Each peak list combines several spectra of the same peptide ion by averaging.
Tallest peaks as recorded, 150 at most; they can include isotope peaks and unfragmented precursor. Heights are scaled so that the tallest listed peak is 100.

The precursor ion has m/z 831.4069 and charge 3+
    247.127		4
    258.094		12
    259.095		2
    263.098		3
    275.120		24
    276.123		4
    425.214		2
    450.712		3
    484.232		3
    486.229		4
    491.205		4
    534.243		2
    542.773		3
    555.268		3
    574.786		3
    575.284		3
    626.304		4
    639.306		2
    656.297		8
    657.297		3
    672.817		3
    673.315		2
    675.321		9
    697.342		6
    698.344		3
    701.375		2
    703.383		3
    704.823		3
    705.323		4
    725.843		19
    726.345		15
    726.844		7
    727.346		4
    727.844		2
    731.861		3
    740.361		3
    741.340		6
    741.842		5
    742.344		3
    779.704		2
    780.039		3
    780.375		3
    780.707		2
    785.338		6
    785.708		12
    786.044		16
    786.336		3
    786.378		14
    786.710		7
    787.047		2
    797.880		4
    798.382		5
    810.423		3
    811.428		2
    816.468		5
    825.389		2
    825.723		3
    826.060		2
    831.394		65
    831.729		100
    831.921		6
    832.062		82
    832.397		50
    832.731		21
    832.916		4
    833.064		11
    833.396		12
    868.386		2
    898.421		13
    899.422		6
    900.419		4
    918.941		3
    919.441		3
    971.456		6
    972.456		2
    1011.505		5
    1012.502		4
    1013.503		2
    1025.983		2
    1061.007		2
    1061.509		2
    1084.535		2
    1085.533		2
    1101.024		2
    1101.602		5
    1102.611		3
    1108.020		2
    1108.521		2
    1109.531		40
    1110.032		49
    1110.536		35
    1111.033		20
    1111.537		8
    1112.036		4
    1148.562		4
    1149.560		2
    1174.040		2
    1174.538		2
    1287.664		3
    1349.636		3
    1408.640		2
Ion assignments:
- 425.214: y(3)
- 656.297: y(6)
- 785.338: y(7)
- 898.421: y(8)
- 1011.505: y(9)
- 1148.562: y(10)
- 574.786: y(10)(2+)
- 639.306: y(11)(2+)
- 1408.640: y(12)
- 704.823: y(12)(2+)
- 1061.007: y(20)(2+)
- 1109.531: y(21)(2+)
- 785.708: y(22)(3+)
- 275.120: b(2)
- 450.712: b(9)(2+)
- 971.456: b(10)
- 486.229: b(10)(2+)
- 1084.535: b(11)
- 542.773: b(11)(2+)
- 672.817: b(13)(2+)
- 741.340: b(14)(2+)
- 797.880: b(15)(2+)
- 918.941: b(17)(2+)
- 1108.020: b(21)(2+)
- 1101.024: y(21)-NH3(2+)
- 247.127: a(2)
- 825.389: precursor-H2O(3+)
- 831.394: precursor(3+)
- 484.232: internal PGSIE
- 555.268: internal PGSIEA
- 276.123: b(2)+i
- 575.284: y(10)(2+)+i
- 657.297: y(6)+i
- 673.315: b(13)(2+)+i
- 705.323: y(12)(2+)+i
- 741.842: b(14)(2+)+i
- 742.344: b(14)(2+)+2i
- 786.044: y(22)(3+)+i
- 786.336: y(7)+i
- 786.378: y(22)(3+)+2i
- 786.710: y(22)(3+)+3i
- 798.382: b(15)(2+)+i
- 825.723: precursor-H2O(3+)+i
- 826.060: precursor-H2O(3+)+2i
- 831.729: precursor(3+)+i
- 832.062: precursor(3+)+2i
- 832.397: precursor(3+)+3i
- 899.422: y(8)+i
- 900.419: y(8)+2i
- 919.441: b(17)(2+)+i
- 972.456: b(10)+i
- 1012.502: y(9)+i
- 1013.503: y(9)+2i
- 1061.509: y(20)(2+)+i
- 1085.533: b(11)+i
- 1108.521: b(21)(2+)+i
- 1110.032: y(21)(2+)+i
- 1110.536: y(21)(2+)+2i
- 1111.033: y(21)(2+)+3i
- 1149.560: y(10)+i
Assignment: HHPGSIEAAAIMEHILEGSSFMK (prob. 99%)
Modified residues: none; Chemical formula: C109H170N30O33S2; Backbone bonds with an ion: 14 of 22

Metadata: Origin (species): Zea mays. Fragmentation type: CID.